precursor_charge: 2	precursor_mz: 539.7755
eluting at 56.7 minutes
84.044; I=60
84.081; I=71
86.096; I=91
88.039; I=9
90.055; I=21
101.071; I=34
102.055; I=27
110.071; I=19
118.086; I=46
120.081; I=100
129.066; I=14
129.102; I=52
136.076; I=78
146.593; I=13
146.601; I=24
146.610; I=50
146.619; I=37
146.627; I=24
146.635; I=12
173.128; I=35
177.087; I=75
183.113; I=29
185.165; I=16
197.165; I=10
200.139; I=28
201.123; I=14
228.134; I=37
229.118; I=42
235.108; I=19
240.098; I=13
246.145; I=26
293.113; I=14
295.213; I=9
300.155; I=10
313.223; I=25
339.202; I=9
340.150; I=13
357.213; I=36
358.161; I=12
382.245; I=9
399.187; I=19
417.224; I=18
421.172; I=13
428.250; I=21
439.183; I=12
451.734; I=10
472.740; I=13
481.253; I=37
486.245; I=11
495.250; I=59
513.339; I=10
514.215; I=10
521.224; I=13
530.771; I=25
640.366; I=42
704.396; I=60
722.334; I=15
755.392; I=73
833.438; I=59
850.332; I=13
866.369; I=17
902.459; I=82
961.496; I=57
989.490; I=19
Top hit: KLDPSVDFSA
How sure: high
Not ruled out: -
Mods: none
Monoisotopic mass: 1077.5342 Da
Share of listed intensity explained: 43%
Bonds covered: 5 of 9
Species: Homo sapiens
Precursor neutral mass: 1077.536 Da
Residues whose order the peaks leave open: K1-D3, P4-V6
Peak annotations: {"y1": 90.055, "y2": 177.087, "y4": 439.183, "y7": 722.334, "b3": 357.213, "b6": 640.366, "b7": 755.392, "b8": 902.459, "b8++": 451.734, "b9": 989.490, "b9++": 495.250, "y4-H2O": 421.172, "b3-H2O": 339.202, "b9-H2O++": 486.245, "a9": 961.496, "precursor-H2O++": 530.771, "internal DPSV": 399.187, "immonium K-NH3": 84.081, "immonium L/I": 86.096, "immonium D": 88.039, "immonium F": 120.081}

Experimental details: Organism(s): Homo sapiens. Experimental condition: run type: fraction series; strain: SK-N-MC expressing HLA-A*02:01; material: cells; health: Ewing sarcoma; treatment: interferon gamma; dose: 100 IU/mL; time: 24 h; extract: HLA class I peptides (bb7.2 immunoprecipitation); fraction: 8. The peptides under study were measured in the absence of a protease digestion step. Fragment spectra were generated by HCD and measured on Orbitrap Fusion.